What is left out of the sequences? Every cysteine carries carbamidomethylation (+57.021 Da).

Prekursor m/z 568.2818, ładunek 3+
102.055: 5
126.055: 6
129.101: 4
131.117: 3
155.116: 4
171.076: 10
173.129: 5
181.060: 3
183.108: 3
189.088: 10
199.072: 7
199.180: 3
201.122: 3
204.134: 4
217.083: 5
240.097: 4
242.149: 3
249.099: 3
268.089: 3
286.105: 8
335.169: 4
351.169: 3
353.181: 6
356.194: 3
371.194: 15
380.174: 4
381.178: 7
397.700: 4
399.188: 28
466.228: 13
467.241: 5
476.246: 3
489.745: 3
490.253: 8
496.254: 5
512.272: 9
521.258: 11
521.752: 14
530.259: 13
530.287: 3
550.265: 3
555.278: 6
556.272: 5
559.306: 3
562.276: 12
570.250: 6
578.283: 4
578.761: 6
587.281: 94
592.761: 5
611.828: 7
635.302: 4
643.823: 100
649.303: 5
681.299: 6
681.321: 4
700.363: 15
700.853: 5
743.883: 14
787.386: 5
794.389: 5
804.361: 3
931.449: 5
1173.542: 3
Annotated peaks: {"204.134": "y2 +GK", "351.169": "y3 +M(+15.99)", "681.299": "y6 +CAV", "794.389": "y7 +I", "397.700": "y7 2+", "931.449": "y8 +H", "466.228": "y8 2+", "530.259": "y9 2+ +Q", "1173.542": "y10 +N", "587.281": "y10 2+", "643.823": "y11 2+ +L", "700.363": "y12 2+ +L", "743.883": "y13 2+ +S", "496.254": "y13 3+", "787.386": "y14 2+ +S", "217.083": "b2 +ES", "530.287": "b5 +SLL", "129.101": "y1-H2O", "521.752": "y9-NH3 2+", "555.278": "y10-CH4SO 2+", "578.761": "y10-NH3 2+", "635.302": "y11-NH3 2+", "199.072": "b2-H2O", "286.105": "b3-H2O", "399.188": "b4-H2O", "512.272": "b5-H2O", "102.055": "a1", "189.088": "a2", "562.276": "prec-H2O 3+", "173.129": "int. SL-CO", "201.122": "int. SL", "356.194": "int. LNQ"}
Likeliest peptide: ESSLLNQHICAVM(+15.99)GK
Certainty: 0.99
PTMs: oxidation on M13; Molecular formula: C70H119N21O24S2; Intensity explained: 73%; Cleavages seen: 11 of 14; Stretches of unproven order: C10-V12, G14-K15

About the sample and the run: Enzyme used for proteolysis: trypsin.